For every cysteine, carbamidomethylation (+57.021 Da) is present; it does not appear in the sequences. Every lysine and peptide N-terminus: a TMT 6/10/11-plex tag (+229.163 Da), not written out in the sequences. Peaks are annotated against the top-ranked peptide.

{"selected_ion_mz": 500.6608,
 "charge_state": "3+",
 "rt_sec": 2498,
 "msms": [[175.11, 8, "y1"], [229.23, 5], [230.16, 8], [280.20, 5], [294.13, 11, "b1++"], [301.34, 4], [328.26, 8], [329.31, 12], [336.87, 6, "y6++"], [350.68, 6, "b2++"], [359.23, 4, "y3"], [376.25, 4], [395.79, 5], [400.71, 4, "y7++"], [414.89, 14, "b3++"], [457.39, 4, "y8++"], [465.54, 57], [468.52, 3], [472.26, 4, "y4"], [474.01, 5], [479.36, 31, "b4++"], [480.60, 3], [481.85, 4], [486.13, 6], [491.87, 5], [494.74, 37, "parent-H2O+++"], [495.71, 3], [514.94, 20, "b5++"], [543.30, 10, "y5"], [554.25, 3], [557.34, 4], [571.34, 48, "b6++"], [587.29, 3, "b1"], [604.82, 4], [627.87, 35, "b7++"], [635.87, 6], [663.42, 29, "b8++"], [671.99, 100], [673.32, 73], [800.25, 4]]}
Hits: {"KLQEALIAR": "secure, 99%"}
Mods: only the fixed ones | Monoisotopic mass: 1498.9601 Da | Mass error: +0.3 ppm | Bonds covered: 8 of 8 | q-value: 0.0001 | From protein: Golgb1 protein (Golgb1, B2RWW2) | Location: 1173-1181 | Measured neutral mass: 1498.961 Da | Stretches of unproven order: none

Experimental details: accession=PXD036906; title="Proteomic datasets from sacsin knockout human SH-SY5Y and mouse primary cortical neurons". Biological source: Mus musculus. The proteins were cleaved with trypsin. Precursors were fragmented using CID. MS2 resolution: low (0.5 m/z tolerance).